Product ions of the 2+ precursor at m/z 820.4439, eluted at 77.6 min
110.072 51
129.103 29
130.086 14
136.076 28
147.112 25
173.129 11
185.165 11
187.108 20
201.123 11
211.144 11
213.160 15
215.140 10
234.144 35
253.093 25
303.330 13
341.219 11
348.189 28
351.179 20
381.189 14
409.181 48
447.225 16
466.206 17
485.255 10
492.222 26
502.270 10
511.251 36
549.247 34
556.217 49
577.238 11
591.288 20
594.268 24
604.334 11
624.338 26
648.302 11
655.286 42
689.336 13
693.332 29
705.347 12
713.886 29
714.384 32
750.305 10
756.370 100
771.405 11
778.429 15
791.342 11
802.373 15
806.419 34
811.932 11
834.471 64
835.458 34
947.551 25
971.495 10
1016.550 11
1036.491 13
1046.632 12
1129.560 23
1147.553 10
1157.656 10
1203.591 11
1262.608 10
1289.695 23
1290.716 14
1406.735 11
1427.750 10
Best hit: VNHDQVLPILYNSK [confident]
Molecular formula: C74H118N20O22
Precursor mass error: +0.2 ppm
Cleavages seen: 11 of 13
Measured neutral mass: 1638.873 Da
Order taken from the database: V1-N2, P8-I9
Explained peaks:
147.112  y1
234.144  y2
348.189  y3
511.251  y4
624.338  y5
834.471  y7
947.551  y8
1046.632  y9
1289.695  y11
713.886  y12++
351.179  b3
466.206  b4
594.268  b5
693.332  b6
806.419  b7
1016.550  b9
1406.735  b12
129.103  y1-H2O
130.086  y1-NH3
1157.656  y10-NH3
577.238  b5-NH3
811.932  p-NH3++
185.165  internal VL-CO
211.144  internal LP
213.160  internal VL
253.093  internal HD
341.219  internal QVL
110.072  imm. H
136.076  imm. Y
714.384  y12++ 13C

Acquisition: The digestion used trypsin. Peptide fragmentation: HCD.